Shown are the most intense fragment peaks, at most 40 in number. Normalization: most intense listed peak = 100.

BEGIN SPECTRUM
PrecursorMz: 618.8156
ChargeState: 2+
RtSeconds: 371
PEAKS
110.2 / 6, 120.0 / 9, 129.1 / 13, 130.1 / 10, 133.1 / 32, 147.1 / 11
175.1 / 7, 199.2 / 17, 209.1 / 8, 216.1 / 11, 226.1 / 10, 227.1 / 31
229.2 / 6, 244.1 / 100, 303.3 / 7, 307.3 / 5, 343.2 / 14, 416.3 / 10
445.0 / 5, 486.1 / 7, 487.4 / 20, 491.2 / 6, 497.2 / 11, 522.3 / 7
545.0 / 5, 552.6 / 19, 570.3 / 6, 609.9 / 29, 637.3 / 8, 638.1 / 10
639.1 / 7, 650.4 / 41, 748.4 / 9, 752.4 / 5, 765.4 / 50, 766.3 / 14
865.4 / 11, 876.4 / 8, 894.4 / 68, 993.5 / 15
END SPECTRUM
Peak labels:
m/z 147.1: y1
m/z 303.3: y2
m/z 416.3: y3
m/z 487.4: y4
m/z 650.4: y5
m/z 765.4: y6
m/z 894.4: y7
m/z 993.5: y8
m/z 497.2: y8^2
m/z 244.1: b2
m/z 343.2: b3
m/z 129.1: y1-H2O
m/z 748.4: y6-NH3
m/z 876.4: y7-H2O
m/z 226.1: b2-H2O
m/z 227.1: b2-NH3
m/z 570.3: b5-NH3
m/z 216.1: a2
m/z 609.9: precursor-H2O^2
m/z 766.3: y6+i
Sequence: DQVEDYALRK
Probability correct: 99%
Modifications: none
Molecular formula: C53H85N15O19
Monoisotopic mass: 1235.6146 Da
Error: +1.6 ppm
Backbone bonds with an ion: 8 of 9
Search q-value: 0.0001
Precursor neutral mass: 1235.617 Da
Order not shown by the fragments: D1-Q2

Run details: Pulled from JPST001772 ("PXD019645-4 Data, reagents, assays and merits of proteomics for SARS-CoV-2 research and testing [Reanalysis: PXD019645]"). Protease: trypsin. The instrument was Orbitrap Fusion Lumos. MS2 resolution: low (0.5 m/z tolerance).